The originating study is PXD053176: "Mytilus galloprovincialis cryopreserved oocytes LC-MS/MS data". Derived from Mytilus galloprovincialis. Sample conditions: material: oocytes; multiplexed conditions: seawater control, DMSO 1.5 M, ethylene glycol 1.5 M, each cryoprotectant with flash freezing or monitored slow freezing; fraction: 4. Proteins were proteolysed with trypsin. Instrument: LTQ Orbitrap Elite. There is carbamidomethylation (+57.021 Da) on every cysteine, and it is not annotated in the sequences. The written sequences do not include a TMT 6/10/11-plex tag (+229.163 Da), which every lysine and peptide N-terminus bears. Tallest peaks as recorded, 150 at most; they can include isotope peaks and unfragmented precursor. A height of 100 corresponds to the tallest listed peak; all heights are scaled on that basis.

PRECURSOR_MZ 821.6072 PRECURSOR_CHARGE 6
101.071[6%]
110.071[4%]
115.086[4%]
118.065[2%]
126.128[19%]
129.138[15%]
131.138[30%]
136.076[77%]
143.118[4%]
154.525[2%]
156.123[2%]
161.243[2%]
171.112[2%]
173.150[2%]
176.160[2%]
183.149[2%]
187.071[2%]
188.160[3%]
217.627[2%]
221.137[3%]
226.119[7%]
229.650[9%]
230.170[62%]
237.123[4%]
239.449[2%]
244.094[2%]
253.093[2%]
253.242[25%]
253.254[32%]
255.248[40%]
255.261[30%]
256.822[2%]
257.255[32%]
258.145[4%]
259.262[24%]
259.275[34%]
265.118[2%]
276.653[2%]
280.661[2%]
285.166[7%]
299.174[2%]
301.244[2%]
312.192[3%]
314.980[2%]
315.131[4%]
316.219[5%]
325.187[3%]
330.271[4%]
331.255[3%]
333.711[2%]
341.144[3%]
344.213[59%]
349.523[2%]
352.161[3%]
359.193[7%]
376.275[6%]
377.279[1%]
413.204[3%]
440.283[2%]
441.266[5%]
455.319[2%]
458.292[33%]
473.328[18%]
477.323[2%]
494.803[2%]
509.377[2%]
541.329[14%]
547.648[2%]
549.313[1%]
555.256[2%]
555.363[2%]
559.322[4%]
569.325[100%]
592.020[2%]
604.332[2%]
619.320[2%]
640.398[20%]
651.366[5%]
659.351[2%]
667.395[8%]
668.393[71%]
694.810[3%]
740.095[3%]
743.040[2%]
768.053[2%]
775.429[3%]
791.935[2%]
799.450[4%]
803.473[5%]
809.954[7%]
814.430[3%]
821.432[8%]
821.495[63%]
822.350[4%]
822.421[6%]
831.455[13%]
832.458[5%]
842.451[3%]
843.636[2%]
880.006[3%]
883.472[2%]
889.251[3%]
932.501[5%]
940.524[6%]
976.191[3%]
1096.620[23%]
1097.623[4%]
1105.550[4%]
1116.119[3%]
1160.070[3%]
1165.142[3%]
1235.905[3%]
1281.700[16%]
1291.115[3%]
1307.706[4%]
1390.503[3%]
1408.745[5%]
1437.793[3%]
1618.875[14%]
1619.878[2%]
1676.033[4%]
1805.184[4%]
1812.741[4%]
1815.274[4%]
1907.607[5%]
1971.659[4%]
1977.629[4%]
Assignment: NPQVYTNGLQADVHDKPDQLEKPLTM(ox)QPSLDQM(ox)PK [60%]
Precursor neutral mass: 4923.600 Da
Peak annotations: [(101.071, "immonium Q"), (110.071, "immonium H"), (126.128, "reporter"), (129.138, "reporter"), (131.138, "reporter"), (136.076, "immonium Y"), (230.170, "cleaved tag"), (299.174, "internal-GLQ"), (312.192, "internal-PLT"), (315.131, "internal-QAD"), (316.219, "a1"), (325.187, "internal-PQV"), (341.144, "internal-PDQ"), (344.213, "b1"), (352.161, "internal-DVH"), (376.275, "y1"), (377.279, "y1 isotope"), (413.204, "internal-PSLD"), (441.266, "b2"), (455.319, "y2-H2O"), (473.328, "y2"), (541.329, "a3"), (569.325, "b3"), (640.398, "a4"), (651.366, "b4-NH3"), (668.393, "b4"), (799.450, "y5-CH4SO"), (814.430, "b5-NH3"), (831.455, "b5"), (832.458, "b5 isotope"), (932.501, "b6"), (940.524, "internal-PDQLEK"), (1096.620, "y8-CH4SO"), (1097.623, "y8-CH4SO isotope")]